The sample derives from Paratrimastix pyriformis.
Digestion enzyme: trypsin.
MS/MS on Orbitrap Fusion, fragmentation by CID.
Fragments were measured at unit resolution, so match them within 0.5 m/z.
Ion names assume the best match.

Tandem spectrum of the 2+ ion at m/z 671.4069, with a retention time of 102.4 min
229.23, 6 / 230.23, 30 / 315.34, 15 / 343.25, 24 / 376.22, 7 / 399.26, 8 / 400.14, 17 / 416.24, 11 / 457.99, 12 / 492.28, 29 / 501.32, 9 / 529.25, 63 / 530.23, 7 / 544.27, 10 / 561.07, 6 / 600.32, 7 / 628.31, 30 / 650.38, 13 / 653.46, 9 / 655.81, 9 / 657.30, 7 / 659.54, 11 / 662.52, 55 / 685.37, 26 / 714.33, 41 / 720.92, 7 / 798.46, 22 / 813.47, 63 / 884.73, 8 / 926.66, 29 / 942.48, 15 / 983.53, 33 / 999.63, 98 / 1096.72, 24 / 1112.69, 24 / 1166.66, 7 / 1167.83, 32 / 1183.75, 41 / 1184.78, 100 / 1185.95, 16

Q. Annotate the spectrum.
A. 416.24 = y4 | 544.27 = y5 +Q | 714.33 = y7 +GL | 813.47 = y8 +V | 942.48 = y9 +E | 999.63 = y10 +G | 343.25 = b1 +(tmt)-L | 400.14 = b2 +G | 529.25 = b3 +E | 628.31 = b4 +V | 685.37 = b5 +G | 798.46 = b6 +L | 926.66 = b7 +Q | 983.53 = b8 +G | 1096.72 = b9 +L | 1167.83 = b10 +A | 229.23 = y2-NH3 | 399.26 = y4-NH3 | 315.34 = a1 | 501.32 = a3 | 600.32 = a4 | 662.52 = precursor-H2O²⁺ | 530.23 = b3 iso1

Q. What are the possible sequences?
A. (tmt)-LGEVGLQGLAR [99%]